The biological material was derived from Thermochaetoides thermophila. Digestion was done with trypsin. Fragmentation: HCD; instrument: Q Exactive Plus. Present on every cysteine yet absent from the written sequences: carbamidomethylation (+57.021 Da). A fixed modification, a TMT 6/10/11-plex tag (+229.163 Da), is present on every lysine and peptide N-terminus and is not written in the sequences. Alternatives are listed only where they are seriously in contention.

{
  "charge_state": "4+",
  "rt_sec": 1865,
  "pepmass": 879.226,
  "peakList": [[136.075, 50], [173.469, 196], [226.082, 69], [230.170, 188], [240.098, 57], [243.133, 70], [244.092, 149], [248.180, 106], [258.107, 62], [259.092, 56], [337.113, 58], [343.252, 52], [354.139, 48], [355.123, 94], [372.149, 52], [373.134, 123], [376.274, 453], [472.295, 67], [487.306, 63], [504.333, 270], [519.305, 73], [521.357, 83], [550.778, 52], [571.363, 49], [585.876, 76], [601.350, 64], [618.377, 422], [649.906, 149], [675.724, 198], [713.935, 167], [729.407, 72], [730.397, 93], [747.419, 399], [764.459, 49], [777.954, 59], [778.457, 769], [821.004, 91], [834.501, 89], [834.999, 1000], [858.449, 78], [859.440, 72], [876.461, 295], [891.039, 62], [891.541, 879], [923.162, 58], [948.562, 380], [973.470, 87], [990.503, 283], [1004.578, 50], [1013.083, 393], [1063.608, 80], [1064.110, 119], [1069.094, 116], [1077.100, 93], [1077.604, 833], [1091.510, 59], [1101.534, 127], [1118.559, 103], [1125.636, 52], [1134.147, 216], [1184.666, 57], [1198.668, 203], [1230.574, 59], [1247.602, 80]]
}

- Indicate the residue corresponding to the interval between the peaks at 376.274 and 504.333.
  A residue mass of 128.059, that of glutamine (Q), matches the observed gap of 128.059.

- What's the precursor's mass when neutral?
  First m/z − 1.00728, then × 4: 3512.875 Da.

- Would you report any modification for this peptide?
  None to report.

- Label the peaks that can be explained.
  - 376.274: y1
- 504.333: y2
- 618.377: y3
- 747.419: y4
- 876.461: y5
- 990.503: y6
- 1118.559: y7
- 1247.602: y8
- 343.252: b1
- 472.295: b2
- 571.363: b3
- 521.357: b5++
- 585.876: b6++
- 649.906: b7++
- 713.935: b8++
- 778.457: b9++
- 834.999: b10++
- 891.541: b11++
- 948.562: b12++
- 1013.083: b13++
- 1077.604: b14++
- 1134.147: b15++
- 1198.668: b16++
- 487.306: y2-NH3
- 601.350: y3-NH3
- 729.407: y4-H2O
- 730.397: y4-NH3
- 858.449: y5-H2O
- 859.440: y5-NH3
- 973.470: y6-NH3
- 1101.534: y7-NH3
- 550.778: y7-H2O++
- 1230.574: y8-NH3
- 1004.578: b13-NH3++
- 1069.094: b14-NH3++
- 1125.636: b15-NH3++
- 226.082: int(NE-H2O)
- 240.098: int(EQ-H2O)
- 243.133: int(EL)
- 244.092: int(NE)
- 258.107: int(EQ)
- 259.092: int(EE)
- 354.139: int(EQN-H2O)
- 355.123: int(NEE-H2O)
- 372.149: int(EQN)
- 373.134: int(NEE)
- 230.170: intact tag

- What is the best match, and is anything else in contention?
  LEVIKEQQELINEELEQNEENQK (near certain, 99%)

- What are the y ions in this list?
  y1, y2, y3, y4, y5, y6, y7 and y8.

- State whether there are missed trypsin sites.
  No cut occurred after K5, so the count is 1.